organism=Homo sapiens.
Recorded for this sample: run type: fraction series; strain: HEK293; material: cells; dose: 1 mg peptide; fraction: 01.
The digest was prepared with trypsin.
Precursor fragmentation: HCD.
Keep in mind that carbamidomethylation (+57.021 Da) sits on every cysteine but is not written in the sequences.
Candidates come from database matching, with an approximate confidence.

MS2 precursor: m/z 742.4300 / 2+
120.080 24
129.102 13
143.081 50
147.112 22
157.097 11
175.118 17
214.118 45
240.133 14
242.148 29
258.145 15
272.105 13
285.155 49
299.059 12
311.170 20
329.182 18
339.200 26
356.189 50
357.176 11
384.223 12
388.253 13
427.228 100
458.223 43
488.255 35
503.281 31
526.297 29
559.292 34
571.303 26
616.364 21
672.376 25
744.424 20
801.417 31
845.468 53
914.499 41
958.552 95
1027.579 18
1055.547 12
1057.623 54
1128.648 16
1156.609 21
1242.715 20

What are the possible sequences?
(carb)-VVNAVLTQIDQIK (very likely, 90%)

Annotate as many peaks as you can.
147.11 y1 | 388.25 y3 | 503.28 y4 | 616.36 y5 | 744.42 y6 | 845.47 y7 | 958.55 y8 | 1057.62 y9 | 1128.65 y10 | 143.08 b1 | 242.15 b2 | 356.19 b3 | 427.23 b4 | 526.30 b5 | 129.10 y1-H2O | 214.12 int(VN) | 285.16 int(VNA) | 357.18 int(QID) | 384.22 int(VNAV) | 458.22 int(TQID)